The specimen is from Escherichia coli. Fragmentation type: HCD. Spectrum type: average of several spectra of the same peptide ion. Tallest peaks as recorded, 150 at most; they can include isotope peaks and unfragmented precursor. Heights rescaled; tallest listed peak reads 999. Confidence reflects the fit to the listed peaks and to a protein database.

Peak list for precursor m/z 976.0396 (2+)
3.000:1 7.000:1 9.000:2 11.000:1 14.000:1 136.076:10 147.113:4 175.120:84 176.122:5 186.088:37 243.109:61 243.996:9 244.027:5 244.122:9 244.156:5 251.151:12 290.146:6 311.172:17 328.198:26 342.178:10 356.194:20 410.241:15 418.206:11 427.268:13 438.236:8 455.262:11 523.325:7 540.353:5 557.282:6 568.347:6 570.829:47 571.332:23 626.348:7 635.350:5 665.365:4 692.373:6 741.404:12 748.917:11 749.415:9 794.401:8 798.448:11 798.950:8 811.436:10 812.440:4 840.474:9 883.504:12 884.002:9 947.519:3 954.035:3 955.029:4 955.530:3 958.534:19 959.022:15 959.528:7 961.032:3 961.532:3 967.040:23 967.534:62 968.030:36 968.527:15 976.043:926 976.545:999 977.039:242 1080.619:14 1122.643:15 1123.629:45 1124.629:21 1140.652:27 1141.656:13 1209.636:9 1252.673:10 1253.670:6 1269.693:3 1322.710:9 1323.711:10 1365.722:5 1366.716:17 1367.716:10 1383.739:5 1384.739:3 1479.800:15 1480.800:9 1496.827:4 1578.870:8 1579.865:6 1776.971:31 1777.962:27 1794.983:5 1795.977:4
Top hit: GQGIVLNEPSVVAIRQDR
Match probability: 0.99
Also possible: n/a
Mods: none | Calculated mass: 1950.0647 Da | Intensity explained: 93% | Cleavages seen: 10 of 17 | Source protein: Cell shape-determining protein MreB (mreB, P0A9X4) | Protein positions: 28-45 | Organism: Escherichia coli
Interpreted peaks:
175.120 → y_1
176.122 → y_1 iso1
186.088 → b_2
243.109 → b_3
290.146 → y_2
328.198 → a_4
356.194 → b_4
418.206 → y_3
427.268 → a_5
438.236 → b_5-NH3
455.262 → b_5
540.353 → a_6
557.282 → y_4-NH3
568.347 → b_6
570.829 → y_10(2+)
571.332 → y_10(2+) iso1
626.348 → y_11-H2O(2+)
635.350 → y_11(2+)
665.365 → b_7-NH3
692.373 → y_12(2+)
741.404 → y_6-NH3
748.917 → y_13(2+)
749.415 → y_13(2+) iso1
794.401 → b_8-NH3
798.448 → y_14(2+)
798.950 → y_14(2+) iso1
811.436 → b_8
812.440 → b_8 iso1
840.474 → y_7-NH3
883.504 → y_16(2+)
884.002 → y_16(2+) iso1
967.040 → parent-H2O(2+)
967.534 → parent-NH3(2+)
968.030 → parent-NH3(2+) iso1
968.527 → parent-NH3(2+) iso2
976.043 → parent(2+)
976.545 → parent(2+) iso1
977.039 → parent(2+) iso2
1122.643 → y_10-H2O
1123.629 → y_10-NH3
1124.629 → y_10-NH3 iso1
1140.652 → y_10
1141.656 → y_10 iso1
1252.673 → y_11-NH3
1253.670 → y_11-NH3 iso1
1269.693 → y_11
1365.722 → y_12-H2O
1366.716 → y_12-NH3
1367.716 → y_12-NH3 iso1
1383.739 → y_12
1384.739 → y_12 iso1
1479.800 → y_13-NH3
1480.800 → y_13-NH3 iso1
1496.827 → y_13
1578.870 → y_14-NH3
1579.865 → y_14-NH3 iso1
1776.971 → b_17
1777.962 → b_17 iso1